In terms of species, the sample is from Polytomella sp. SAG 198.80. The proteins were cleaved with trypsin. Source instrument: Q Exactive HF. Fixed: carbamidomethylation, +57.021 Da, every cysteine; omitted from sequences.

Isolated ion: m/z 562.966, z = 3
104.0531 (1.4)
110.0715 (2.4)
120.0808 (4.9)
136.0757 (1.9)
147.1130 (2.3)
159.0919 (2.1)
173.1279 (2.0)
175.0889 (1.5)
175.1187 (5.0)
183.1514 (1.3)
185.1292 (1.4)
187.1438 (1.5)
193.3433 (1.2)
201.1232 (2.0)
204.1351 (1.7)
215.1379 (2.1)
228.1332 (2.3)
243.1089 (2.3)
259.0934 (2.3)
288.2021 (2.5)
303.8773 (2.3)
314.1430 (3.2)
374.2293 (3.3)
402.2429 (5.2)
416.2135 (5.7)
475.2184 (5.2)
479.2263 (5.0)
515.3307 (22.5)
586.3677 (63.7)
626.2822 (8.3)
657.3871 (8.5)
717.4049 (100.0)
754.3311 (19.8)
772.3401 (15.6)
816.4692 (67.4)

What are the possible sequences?
- AGNASLEEVVMAINLR	0.99

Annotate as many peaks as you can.
mz,ion
104.05,immonium M
173.13,internal-SL-CO
175.12,y1
185.13,internal-AI
201.12,internal-SL
228.13,internal-IN
243.11,b3
259.09,internal-EE
288.20,y2
314.14,b4
402.24,y3
515.33,y4
586.37,y5
626.28,b7-NH3
717.40,y6
754.33,b8-H2O
772.34,b8
816.47,y7